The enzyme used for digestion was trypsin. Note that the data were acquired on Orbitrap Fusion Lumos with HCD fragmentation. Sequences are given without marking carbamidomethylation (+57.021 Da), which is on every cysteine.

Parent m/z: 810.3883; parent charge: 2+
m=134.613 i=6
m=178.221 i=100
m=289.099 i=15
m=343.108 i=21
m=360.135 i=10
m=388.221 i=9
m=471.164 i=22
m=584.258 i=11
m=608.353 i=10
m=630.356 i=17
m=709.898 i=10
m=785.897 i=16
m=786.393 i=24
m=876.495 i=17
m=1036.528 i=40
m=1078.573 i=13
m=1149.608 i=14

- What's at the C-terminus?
  Lysine, K.

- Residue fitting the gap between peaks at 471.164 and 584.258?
  The gap comes to 113.094. The residue that fits is leucine or isoleucine (L/I), residue mass 113.084.

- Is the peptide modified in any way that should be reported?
  Reportable modification: yes; cyclisation to pyroglutamate on the N-terminus and a diglycine remnant of ubiquitin on K9.

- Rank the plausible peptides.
  (pyro)-QACQICFVK(gg)SGPK (confidence 98%)

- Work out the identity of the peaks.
  388.221 y4 | 630.356 y5 | 876.495 y7 | 1036.528 y8 | 1149.608 y9 | 343.108 b3 | 471.164 b4 | 584.258 b5 | 289.099 int. CQ | 360.135 int. ACQ

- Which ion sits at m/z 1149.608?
  Assignment for m/z 1149.608: y9, i.e. the last 9 residues (ICFVKSGPK), charge 1+.

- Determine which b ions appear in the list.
  b3, b4 and b5.

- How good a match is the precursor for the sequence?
  m/z (calc) = 810.3871; error = +1.5 ppm.

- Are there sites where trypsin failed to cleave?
  No site was missed.